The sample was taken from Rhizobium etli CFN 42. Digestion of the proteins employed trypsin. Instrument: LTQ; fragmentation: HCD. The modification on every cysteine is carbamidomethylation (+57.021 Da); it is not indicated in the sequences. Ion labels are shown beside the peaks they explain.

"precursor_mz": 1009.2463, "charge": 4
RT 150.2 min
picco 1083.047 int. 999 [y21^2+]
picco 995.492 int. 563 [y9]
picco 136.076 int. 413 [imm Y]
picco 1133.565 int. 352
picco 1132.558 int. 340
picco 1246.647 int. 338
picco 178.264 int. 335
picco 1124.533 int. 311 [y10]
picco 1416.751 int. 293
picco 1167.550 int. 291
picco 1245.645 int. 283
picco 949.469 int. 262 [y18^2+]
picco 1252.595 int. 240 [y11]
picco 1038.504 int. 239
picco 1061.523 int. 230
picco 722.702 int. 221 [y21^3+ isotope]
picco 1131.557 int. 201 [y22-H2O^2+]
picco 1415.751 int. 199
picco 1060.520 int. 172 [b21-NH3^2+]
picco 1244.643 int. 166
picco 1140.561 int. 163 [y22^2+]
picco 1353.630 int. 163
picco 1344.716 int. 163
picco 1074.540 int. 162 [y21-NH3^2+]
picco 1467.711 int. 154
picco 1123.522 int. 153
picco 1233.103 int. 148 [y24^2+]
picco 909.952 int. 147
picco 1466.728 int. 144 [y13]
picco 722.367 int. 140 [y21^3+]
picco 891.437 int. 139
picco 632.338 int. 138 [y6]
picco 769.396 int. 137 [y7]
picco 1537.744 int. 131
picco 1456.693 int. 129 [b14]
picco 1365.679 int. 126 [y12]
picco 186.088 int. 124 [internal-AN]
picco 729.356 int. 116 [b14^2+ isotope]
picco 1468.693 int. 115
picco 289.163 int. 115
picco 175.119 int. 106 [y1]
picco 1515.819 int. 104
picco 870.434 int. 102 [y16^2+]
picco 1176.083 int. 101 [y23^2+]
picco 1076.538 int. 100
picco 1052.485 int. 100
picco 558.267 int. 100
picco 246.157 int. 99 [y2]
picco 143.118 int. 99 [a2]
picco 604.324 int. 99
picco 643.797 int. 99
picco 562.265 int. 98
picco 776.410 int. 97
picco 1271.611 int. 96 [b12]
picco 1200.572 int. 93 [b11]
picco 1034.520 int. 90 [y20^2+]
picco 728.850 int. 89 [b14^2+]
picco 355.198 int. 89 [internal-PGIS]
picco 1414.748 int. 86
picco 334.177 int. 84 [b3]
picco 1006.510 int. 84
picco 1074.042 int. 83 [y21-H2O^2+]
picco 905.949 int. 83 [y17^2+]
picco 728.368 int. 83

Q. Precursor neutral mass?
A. Result 4032.956 Da; calc: (m/z − 1.00728) × 4.

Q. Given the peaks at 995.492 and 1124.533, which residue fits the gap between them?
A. The residue mass of glutamate (E) is 129.043, which matches the gap of 129.041.

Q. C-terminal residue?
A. Arginine, R.

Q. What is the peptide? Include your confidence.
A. GIYPEGMHTTIANALNADPGISATTATLQEPEHGLSEAR (prob. 99%)
Likely co-fragmented peptide: MGEGQVAVIAGFQGLGPDNR (2+), giving 289.163 y2, 558.267 y5, 728.368 y7, 1244.643 y12, 1414.748 y14